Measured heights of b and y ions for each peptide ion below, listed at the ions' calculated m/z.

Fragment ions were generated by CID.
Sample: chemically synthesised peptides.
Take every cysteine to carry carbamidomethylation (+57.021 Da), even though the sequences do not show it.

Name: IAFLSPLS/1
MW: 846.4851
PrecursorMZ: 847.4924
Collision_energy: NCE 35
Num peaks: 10
316.187 44 y(3)+
332.197 13 b(3)+
403.219 42 y(4)+
445.281 4 b(4)+
516.303 12 y(5)+
532.313 83 b(5)+
629.366 27 b(6)+
663.371 25 y(6)+
734.408 2 y(7)+
742.450 100 b(7)+

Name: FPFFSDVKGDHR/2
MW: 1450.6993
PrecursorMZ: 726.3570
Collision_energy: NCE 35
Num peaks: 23
245.128 4 b(2)+
312.178 74 y(2)+
392.197 6 b(3)+
427.205 1 y(3)+
484.226 12 y(4)+
484.747 2 b(8)++
530.762 4 y(9)++
539.265 4 b(4)+
604.296 17 y(10)++
612.321 11 y(5)+
639.301 2 b(11)++
652.823 26 y(11)++
711.390 20 y(6)+
741.324 11 b(6)+
826.417 7 y(7)+
840.393 6 b(7)+
913.449 17 y(8)+
968.488 11 b(8)+
1025.509 2 b(9)+
1060.517 14 y(9)+
1140.536 100 b(10)+
1207.585 10 y(10)+
1277.595 5 b(11)+

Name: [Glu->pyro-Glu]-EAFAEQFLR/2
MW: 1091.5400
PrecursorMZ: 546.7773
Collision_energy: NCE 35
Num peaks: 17
175.119 26 y(1)+
183.076 2 b(2)+
282.169 1 y(4)++
288.203 35 y(2)+
330.145 35 b(3)+
382.208 8 y(6)++
401.182 59 b(4)+
435.271 77 y(3)+
455.743 65 y(7)++
491.261 7 y(8)++
530.225 95 b(5)+
563.330 100 y(4)+
658.283 25 b(6)+
692.373 77 y(5)+
763.410 26 y(6)+
805.352 53 b(7)+
918.436 54 b(8)+

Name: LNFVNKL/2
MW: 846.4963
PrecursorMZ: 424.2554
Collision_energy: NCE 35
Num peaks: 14
132.102 5 y(1)+
228.134 49 b(2)+
260.197 4 y(2)+
310.692 4 y(5)++
358.708 8 b(6)++
367.713 3 y(6)++
374.240 29 y(3)+
375.203 26 b(3)+
473.308 36 y(4)+
474.271 16 b(4)+
588.314 4 b(5)+
620.377 100 y(5)+
716.409 16 b(6)+
734.420 13 y(6)+

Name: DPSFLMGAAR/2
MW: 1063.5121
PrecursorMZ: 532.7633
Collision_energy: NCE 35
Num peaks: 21
175.119 4 y(1)+
213.087 7 b(2)+
246.156 7 y(2)+
253.131 2 y(5)++
300.119 21 b(3)+
309.673 1 y(6)++
317.193 6 y(3)+
374.215 55 y(4)+
383.207 3 y(7)++
426.723 5 y(8)++
447.187 23 b(4)+
475.250 17 y(9)++
505.255 100 y(5)+
560.271 37 b(5)+
618.339 88 y(6)+
691.312 35 b(6)+
748.333 6 b(7)+
765.408 25 y(7)+
819.371 8 b(8)+
852.440 17 y(8)+
890.408 5 b(9)+

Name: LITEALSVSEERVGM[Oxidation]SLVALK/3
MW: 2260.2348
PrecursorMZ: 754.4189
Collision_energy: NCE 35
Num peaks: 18
227.175 2 b(2)+
528.303 2 b(5)+
609.847 3 y(11)++
641.387 3 b(6)+
664.856 2 b(12)++
674.369 4 y(12)++
714.391 1 b(13)++
717.885 7 y(13)++
728.419 1 b(7)+
742.901 5 b(14)++
767.419 3 y(14)++
810.935 21 y(15)++
834.475 2 y(8)+
867.477 16 y(16)++
902.995 14 y(17)++
967.517 9 y(18)++
1018.041 100 y(19)++
1074.583 2 y(20)++

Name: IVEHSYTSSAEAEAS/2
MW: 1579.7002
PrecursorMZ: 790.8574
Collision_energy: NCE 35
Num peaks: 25
306.130 2 y(3)+
377.167 4 y(4)+
459.222 4 b(8)++
506.209 4 y(5)+
538.256 3 b(10)++
566.293 2 b(5)+
577.246 5 y(6)+
602.778 9 b(11)++
620.260 4 y(12)++
638.296 24 b(12)++
664.278 7 y(7)+
684.781 15 y(13)++
702.818 81 b(13)++
729.357 48 b(6)+
734.315 2 y(14)++
738.336 100 b(14)++
751.310 4 y(8)+
830.404 9 b(7)+
852.358 4 y(9)+
917.436 6 b(8)+
1004.468 4 b(9)+
1075.505 10 b(10)+
1204.548 25 b(11)+
1275.585 15 b(12)+
1404.628 8 b(13)+

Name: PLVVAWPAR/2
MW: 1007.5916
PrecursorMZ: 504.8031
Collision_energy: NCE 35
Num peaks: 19
175.119 4 y(1)+
211.144 49 b(2)+
246.156 1 y(2)+
265.148 2 y(4)++
310.213 50 b(3)+
343.209 31 y(3)+
350.200 2 y(6)++
399.735 3 y(7)++
409.281 33 b(4)+
456.277 4 y(8)++
480.318 44 b(5)+
529.288 76 y(4)+
600.325 80 y(5)+
666.397 18 b(6)+
699.394 100 y(6)+
763.450 2 b(7)+
798.462 90 y(7)+
834.487 2 b(8)+
911.546 6 y(8)+